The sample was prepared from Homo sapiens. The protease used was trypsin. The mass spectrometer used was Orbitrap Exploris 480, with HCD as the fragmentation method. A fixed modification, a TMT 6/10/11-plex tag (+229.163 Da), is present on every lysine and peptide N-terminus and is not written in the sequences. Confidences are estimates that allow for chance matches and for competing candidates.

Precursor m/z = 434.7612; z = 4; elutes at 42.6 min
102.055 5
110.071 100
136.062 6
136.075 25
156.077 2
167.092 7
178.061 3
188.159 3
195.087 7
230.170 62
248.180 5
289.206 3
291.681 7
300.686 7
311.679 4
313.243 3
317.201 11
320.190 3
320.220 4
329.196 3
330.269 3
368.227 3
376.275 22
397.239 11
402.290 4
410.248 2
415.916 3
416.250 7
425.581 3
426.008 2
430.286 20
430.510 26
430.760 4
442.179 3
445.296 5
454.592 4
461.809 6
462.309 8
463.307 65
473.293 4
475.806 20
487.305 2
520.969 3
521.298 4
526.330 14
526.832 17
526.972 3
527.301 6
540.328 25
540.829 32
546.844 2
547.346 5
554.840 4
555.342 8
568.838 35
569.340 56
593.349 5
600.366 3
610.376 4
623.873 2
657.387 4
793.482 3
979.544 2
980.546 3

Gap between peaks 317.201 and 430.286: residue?
Observed 113.085, residue mass 113.084, matched to leucine or isoleucine (L/I).

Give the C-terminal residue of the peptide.
The residue is lysine (K).

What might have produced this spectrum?
- SLYKEGHSK, firm, 99%

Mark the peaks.
102.055 E immonium | 110.071 H immonium | 136.075 Y immonium | 167.092 int GH-CO | 195.087 int GH | 230.170 tag ion | 289.206 a1 | 291.681 y3-H2O²⁺ | 300.686 y3²⁺ | 317.201 b1 | 320.190 y4-H2O²⁺ | 329.196 y4²⁺ | 376.275 y1 | 402.290 a2 | 430.286 b2 | 430.510 precursor-NH3⁴⁺ | 430.760 precursor-NH3⁴⁺+i | 445.296 y2-H2O | 463.307 y2 | 475.806 b4²⁺ | 487.305 int KE | 540.328 b5²⁺ | 540.829 b5²⁺+i | 568.838 b6²⁺ | 593.349 b3 | 600.366 y3 | 657.387 y4

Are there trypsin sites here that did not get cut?
1, located after K4.

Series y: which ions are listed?
y1, y2, y3 and y4.

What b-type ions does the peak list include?
b1, b2, b3, b4, b5 and b6.